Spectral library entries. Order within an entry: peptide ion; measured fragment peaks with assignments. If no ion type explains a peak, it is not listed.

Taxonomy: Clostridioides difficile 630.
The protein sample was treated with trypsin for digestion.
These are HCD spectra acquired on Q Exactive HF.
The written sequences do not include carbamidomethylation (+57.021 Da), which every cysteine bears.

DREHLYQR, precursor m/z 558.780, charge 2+
110.072 125 immonium H
136.076 362 immonium Y
175.120 721 y1
255.109 149 b2-NH3
358.702 72 y5 2+
466.242 124 y3
492.756 170 y7-NH3 2+
501.269 999 y7 2+
550.268 379 precursor-NH3 2+
579.321 115 y4
651.321 92 b5
716.387 151 y5
814.375 141 b6
845.431 181 y6
942.434 151 b7
Probability: 0.99

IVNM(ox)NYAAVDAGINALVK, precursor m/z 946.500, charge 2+
129.102 999 y1-H2O
136.076 466 immonium Y
147.113 580 y1
185.165 463 a2
284.197 190 internal-ALV
327.201 200 b3
544.348 223 y5
785.487 264 y8
900.509 686 y9
999.576 448 y10
1000.578 493 y10 iso1
1070.626 858 y11
1141.654 733 y12
1304.730 202 y13
Probability: 0.99

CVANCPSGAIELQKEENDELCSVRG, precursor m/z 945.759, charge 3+
133.044 190 a1
232.112 999 a2
232.138 79 y2
260.106 410 b2
313.152 58 internal-PSGA
331.144 218 b3
445.187 155 b4
578.272 66 y5
605.215 69 b5
691.354 79 y6
820.399 187 y7
1049.463 69 y9
1116.039 785 y20 2+
1178.518 79 y10
1187.547 71 y21-NH3 2+
1196.057 60 y21 2+
1253.080 166 y22 2+
1288.589 173 y23 2+
1307.548 159 y11
1435.647 173 y12
1563.696 71 y13
1676.759 57 y14
Probability: 0.99

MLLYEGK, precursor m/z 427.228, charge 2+
104.053 377 immonium M
129.103 198 y1-H2O
130.086 68 y1-NH3
136.076 176 immonium Y
147.113 88 y1
186.124 90 y2-H2O
187.108 16 y2-NH3
199.180 48 internal-LL-CO
204.134 454 y2
217.137 999 a2
227.176 72 internal-LL
245.132 170 b2
249.160 127 internal-LY-CO
265.117 20 internal-YE-CO
277.155 115 internal-LY
293.113 69 internal-YE
315.167 286 y3-H2O
333.177 226 y3
350.135 18 internal-YEG
358.214 17 b3
390.242 17 internal-LLY
406.197 30 internal-LYE
496.241 318 y4
609.325 503 y5
722.408 202 y6
Probability: 0.99